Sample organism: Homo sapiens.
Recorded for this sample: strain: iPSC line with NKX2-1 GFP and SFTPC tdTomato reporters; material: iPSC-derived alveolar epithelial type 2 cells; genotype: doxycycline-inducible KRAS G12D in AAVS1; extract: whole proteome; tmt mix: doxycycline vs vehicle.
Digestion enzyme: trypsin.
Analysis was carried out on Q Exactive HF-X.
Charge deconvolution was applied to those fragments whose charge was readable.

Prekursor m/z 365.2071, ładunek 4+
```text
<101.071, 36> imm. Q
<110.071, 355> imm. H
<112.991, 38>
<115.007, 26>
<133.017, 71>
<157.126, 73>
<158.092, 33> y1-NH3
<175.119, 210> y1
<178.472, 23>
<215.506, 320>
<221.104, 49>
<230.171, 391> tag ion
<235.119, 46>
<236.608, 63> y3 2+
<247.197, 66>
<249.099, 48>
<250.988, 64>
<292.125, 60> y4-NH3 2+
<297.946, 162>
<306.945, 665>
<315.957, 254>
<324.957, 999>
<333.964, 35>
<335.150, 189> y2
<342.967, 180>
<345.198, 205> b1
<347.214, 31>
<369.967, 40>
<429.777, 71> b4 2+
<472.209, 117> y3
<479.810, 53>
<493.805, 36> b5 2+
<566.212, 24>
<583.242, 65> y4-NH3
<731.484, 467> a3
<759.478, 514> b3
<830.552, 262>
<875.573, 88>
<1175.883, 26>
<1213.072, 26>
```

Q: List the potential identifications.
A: [TMT6plex]-N[Deamidated]GK[TMT6plex]VQHC[Carbamidomethyl]R
Assignment confidence: very high, 99%

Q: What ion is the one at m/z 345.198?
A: For m/z 345.198, the assignment is b1: the first residue (N), charge 1+.

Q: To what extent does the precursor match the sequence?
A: Theoretical m/z = 365.2066, thus error = +1.3 ppm.

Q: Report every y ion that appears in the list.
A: y1, y2 and y3.